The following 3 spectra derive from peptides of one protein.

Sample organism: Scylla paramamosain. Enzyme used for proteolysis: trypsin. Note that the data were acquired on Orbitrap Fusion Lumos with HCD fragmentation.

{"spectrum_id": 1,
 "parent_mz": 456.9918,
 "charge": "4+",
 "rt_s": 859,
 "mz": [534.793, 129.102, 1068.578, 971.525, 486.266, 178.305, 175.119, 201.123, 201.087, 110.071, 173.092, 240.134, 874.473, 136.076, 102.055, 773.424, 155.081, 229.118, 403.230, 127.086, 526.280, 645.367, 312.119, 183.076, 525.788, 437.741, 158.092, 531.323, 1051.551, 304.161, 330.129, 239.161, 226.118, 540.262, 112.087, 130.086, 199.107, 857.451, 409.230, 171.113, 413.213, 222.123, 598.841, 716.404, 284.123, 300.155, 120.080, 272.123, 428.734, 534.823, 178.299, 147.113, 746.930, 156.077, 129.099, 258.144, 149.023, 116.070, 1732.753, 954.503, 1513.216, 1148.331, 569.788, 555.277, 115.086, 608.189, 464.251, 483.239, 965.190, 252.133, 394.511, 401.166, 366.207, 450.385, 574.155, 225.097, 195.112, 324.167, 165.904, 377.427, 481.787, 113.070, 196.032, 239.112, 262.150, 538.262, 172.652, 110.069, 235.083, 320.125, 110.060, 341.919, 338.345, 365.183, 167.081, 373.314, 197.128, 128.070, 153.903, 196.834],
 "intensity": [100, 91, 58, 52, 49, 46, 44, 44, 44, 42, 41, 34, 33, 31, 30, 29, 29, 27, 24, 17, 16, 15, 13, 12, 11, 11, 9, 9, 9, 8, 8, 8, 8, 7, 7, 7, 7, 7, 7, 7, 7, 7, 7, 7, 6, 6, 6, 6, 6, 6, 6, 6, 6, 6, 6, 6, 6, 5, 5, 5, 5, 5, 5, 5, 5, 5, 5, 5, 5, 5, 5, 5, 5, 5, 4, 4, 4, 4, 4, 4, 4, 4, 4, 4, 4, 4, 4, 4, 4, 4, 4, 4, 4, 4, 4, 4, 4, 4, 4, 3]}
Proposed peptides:
* VEAEAEKPPTGANKVER	firm, 99%
Marked peaks: y10++ 534.793 | y10 1068.578 | y9 971.525 | y9++ 486.266 | y1 175.119 | a2 201.123 | EA internal 201.087 | EA-CO internal 173.092 | EK-H2O internal 240.134 | y8 874.473 | immonium E 102.055 | y7 773.424 | b2 229.118 | y3 403.230 | y10-NH3++ 526.280 | y5 645.367 | EAE-H2O internal 312.119 | EA-H2O internal 183.076 | y10-H2O++ 525.788 | y8++ 437.741 | y1-NH3 158.092 | y4 531.323 | y10-NH3 1051.551 | y2 304.161 | EAE internal 330.129 | immonium R-NH3 112.087 | PT internal 199.107 | y8-NH3 857.451 | PT-CO internal 171.113 | y11++ 598.841 | y6 716.404 | b3 300.155 | AEA internal 272.123 | y8-H2O++ 428.734 | EK internal 258.144 | y9-NH3 954.503 | b11++ 555.277 | EAEA internal 401.166 | PP internal 195.112 | PPTGAN internal 538.262

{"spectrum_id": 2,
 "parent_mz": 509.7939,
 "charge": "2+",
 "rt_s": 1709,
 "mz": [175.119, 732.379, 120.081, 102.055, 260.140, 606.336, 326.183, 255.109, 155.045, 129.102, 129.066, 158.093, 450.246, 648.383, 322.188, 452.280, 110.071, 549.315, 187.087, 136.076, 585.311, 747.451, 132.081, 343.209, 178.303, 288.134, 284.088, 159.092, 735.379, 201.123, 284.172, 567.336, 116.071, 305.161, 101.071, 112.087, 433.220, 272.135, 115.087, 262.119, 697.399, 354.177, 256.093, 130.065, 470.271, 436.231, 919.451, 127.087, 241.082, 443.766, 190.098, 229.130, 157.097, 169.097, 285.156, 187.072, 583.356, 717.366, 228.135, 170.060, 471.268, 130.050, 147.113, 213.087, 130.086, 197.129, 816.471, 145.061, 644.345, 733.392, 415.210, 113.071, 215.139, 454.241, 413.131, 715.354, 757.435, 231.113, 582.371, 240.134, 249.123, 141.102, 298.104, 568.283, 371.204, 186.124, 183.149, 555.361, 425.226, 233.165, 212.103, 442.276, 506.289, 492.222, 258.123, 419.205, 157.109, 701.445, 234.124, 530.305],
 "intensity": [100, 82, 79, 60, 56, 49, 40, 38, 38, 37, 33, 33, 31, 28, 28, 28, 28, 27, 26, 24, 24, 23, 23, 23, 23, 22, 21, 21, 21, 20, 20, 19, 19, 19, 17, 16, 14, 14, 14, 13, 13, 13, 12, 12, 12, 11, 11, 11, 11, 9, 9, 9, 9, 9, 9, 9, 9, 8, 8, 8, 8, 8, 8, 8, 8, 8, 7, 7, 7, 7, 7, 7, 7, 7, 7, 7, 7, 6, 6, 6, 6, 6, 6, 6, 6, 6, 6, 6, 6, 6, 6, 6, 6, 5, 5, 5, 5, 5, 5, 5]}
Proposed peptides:
* DRVVLNFR	firm, 99%
Marked peaks: y1 175.119 | immonium F 120.081 | b2-NH3 255.109 | y1-NH3 158.093 | y5 648.383 | y2 322.188 | y7++ 452.280 | y4 549.315 | y6 747.451 | a3 343.209 | y2-NH3 305.161 | immonium R-NH3 112.087 | b2 272.135 | b6 697.399 | b3-NH3 354.177 | b4 470.271 | y3 436.231 | y7-NH3++ 443.766 | b5 583.356 | b3 371.204 | a5 555.361 | a4 442.276 | y3-NH3 419.205 | y1-H2O 157.109

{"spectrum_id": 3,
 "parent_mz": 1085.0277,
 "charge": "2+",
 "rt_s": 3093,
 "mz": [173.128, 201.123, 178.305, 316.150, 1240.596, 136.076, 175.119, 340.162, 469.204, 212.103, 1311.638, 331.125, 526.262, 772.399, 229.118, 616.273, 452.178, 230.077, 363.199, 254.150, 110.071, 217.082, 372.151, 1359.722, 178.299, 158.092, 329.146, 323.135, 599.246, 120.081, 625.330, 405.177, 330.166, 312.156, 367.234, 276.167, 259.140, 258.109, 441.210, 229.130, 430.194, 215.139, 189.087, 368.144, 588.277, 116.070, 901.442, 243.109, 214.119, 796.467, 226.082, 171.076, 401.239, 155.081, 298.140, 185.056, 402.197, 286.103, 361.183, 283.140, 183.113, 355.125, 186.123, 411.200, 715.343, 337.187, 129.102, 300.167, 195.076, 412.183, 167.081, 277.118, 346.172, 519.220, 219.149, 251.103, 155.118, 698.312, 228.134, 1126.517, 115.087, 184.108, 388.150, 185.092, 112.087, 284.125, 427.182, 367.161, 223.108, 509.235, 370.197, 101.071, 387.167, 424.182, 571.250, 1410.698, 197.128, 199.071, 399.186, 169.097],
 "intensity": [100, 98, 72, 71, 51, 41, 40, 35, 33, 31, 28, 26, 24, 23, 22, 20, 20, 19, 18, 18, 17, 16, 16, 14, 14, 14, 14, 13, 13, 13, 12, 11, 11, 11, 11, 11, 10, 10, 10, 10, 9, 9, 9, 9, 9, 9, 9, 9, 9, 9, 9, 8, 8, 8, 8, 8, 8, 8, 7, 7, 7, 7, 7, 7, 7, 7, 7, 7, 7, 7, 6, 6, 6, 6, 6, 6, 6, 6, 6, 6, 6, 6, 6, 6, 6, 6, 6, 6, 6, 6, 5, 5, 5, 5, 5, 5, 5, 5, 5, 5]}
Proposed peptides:
* SIDITDNVAPNQEFVYSTR	firm, 99%
Marked peaks: a2 173.128 | b2 201.123 | b3 316.150 | y10 1240.596 | immonium Y 136.076 | y1 175.119 | PNQ internal 340.162 | PNQE internal 469.204 | PN internal 212.103 | y11 1311.638 | TDN internal 331.125 | y4 526.262 | y6 772.399 | ID internal 229.118 | PNQEF internal 616.273 | DN internal 230.077 | y3 363.199 | TD internal 217.082 | NQE internal 372.151 | y1-NH3 158.092 | DNV internal 329.146 | immonium F 120.081 | y5 625.330 | QEF internal 405.177 | DIT internal 330.166 | DIT-H2O internal 312.156 | y2 276.167 | y2-NH3 259.140 | QE internal 258.109 | TDNV internal 430.194 | IT internal 215.139 | ST internal 189.087 | y7 901.442 | NQ internal 243.109 | NV internal 214.119 | ST-H2O internal 171.076 | b3-H2O 298.140 | APN internal 283.140 | b2-H2O 183.113 | NV-CO internal 186.123 | APNQ internal 411.200 | PNQEFV internal 715.343 | EF internal 277.118 | y3-NH3 346.172 | NQEF internal 519.220 | YS internal 251.103 | y9-NH3 1126.517 | PN-CO internal 184.108 | immonium R-NH3 112.087 | YS-CO internal 223.108 | y4-NH3 509.235 | immonium Q 101.071 | QEF-H2O internal 387.167 | y12 1410.698 | IT-H2O internal 197.128 | TD-H2O internal 199.071 | AP internal 169.097

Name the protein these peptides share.
protein-glutamine gamma-glutamyltransferase (O3P69_015979, A0AAW0T978).

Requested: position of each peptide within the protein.
VEAEAEKPPTGANKVER (31-47), DRVVLNFR (98-105), SIDITDNVAPNQEFVYSTR (698-716).

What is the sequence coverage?
The covered part amounts to 44 of 751 residues (6%).